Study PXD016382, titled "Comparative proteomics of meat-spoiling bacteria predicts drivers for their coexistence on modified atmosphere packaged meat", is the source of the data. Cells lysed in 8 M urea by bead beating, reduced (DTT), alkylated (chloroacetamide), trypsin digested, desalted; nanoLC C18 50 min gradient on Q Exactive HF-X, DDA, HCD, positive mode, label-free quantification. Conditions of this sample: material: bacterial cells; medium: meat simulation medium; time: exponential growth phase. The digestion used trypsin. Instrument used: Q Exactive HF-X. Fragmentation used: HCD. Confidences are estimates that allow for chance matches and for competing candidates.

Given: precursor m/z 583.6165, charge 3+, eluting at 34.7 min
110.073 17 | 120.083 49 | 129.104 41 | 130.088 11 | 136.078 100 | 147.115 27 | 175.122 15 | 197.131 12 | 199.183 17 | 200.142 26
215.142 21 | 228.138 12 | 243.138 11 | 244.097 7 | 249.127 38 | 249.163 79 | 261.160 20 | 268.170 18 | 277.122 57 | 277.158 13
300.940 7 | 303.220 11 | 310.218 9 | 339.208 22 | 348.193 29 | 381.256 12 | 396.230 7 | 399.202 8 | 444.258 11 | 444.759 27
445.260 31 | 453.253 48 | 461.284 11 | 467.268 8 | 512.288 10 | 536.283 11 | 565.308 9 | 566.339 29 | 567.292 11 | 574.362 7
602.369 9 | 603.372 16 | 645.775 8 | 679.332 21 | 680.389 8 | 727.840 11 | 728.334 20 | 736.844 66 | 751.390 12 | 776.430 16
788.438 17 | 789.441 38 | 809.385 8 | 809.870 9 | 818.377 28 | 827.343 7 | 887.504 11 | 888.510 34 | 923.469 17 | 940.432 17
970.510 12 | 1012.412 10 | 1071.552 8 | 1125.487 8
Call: IYN(+0.98)GNDTGHSDILSNK
ID confidence: 98%
Formula: C73H113N21O29; Precursor mass error: +15.1 ppm; Matched intensity: 42%; Backbone bonds with an ion: 11 of 15; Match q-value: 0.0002; Order taken from the database: G4-D6, G8-H9, S10-D11
Fragment matches: 136.078 (immonium Y) | 249.163 (a2) | 736.844 (y14++) | 129.104 (y1-H2O) | 348.193 (y3) | 818.377 (y15++) | 147.115 (y1) | 679.332 (y13++) | 728.334 (y14-NH3++) | 261.160 (y2) | 110.073 (immonium H) | 776.430 (y7) | 277.158 (b2) | 970.510 (y9) | 727.840 (y14-H2O++) | 536.283 (y10++) | 461.284 (y4) | 130.088 (y1-NH3) | 809.870 (y15-NH3++) | 1071.552 (y10) | 574.362 (y5)